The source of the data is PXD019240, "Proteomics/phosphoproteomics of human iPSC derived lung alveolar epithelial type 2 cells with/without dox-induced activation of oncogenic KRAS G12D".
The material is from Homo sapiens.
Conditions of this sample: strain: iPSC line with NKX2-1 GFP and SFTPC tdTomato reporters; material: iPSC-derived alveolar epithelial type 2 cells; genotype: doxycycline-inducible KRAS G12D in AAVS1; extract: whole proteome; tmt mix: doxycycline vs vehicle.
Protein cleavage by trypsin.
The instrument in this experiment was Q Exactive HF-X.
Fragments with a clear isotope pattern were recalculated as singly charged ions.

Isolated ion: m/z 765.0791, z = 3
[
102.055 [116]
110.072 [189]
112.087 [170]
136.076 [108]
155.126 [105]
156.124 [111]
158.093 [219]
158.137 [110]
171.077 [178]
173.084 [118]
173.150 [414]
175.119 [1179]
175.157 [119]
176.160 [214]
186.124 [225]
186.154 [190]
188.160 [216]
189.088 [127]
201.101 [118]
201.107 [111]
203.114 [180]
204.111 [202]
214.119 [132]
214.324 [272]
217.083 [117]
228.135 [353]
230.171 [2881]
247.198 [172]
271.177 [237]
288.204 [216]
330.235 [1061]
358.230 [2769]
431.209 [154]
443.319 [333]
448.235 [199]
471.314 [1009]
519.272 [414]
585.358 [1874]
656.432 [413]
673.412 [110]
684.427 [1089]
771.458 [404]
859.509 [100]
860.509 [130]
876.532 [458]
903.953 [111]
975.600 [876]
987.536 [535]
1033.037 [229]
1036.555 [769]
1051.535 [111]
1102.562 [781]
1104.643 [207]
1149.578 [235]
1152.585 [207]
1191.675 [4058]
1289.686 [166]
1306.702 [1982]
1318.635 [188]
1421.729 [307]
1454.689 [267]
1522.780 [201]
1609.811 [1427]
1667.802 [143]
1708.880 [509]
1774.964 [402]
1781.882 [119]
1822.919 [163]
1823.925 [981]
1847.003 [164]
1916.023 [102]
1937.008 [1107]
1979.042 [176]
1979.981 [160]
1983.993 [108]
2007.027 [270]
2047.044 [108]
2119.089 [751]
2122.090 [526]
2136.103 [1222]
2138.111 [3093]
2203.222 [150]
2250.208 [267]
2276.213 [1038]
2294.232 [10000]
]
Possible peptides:
1) (+229.16)-QINVSTDDSEVK(+229.16)AC(+57.02)LR (almost certain)
Modifications: a TMT 6/10/11-plex tag on the N-terminus, a TMT 6/10/11-plex tag on K12 and carbamidomethylation on C14
Theoretical neutral mass: 2292.2149 Da
Mass error: +0.2 ppm
Share of listed intensity explained: 53%
Bonds covered: 15 of 15
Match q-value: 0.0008
Source protein: U4/U6 small nuclear ribonucleoprotein Prp4 (PRPF4, O43172)
Organism: Homo sapiens
Observed mass: 2292.215 Da
Identified fragments: 175.119 = y1 +R, 288.204 = y2 +L, 448.235 = y3 +C(+57.02), 519.272 = y4 +A, 876.532 = y5 +K(+229.16), 975.600 = y6 +V, 1104.643 = y7 +E, 1191.675 = y8 +S, 1306.702 = y9 +D, 1421.729 = y10 +D, 1522.780 = y11 +T, 1609.811 = y12 +S, 1708.880 = y13 +V, 1822.919 = y14 +N, 358.230 = b1 +(+229.16)-Q, 471.314 = b2 +I, 585.358 = b3 +N, 684.427 = b4 +V, 771.458 = b5 +S, 987.536 = b7 +TD, 1102.562 = b8 +D, 1318.635 = b10 +SE, 1774.964 = b12 +VK(+229.16), 158.093 = y1-NH3, 271.177 = y2-NH3, 431.209 = y3-NH3, 859.509 = y5-NH3, 1289.686 = y9-NH3, 330.235 = a1, 443.319 = a2, 656.432 = a4, 171.077 = ST-H2O internal, 186.124 = NV-CO internal, 189.088 = ST internal, 214.119 = NV internal, 217.083 = TD internal, 228.135 = IN internal, 673.412 = SEVK(+229.16) internal, 102.055 = immonium E, 112.087 = immonium R-NH3, 230.171 = cleaved tag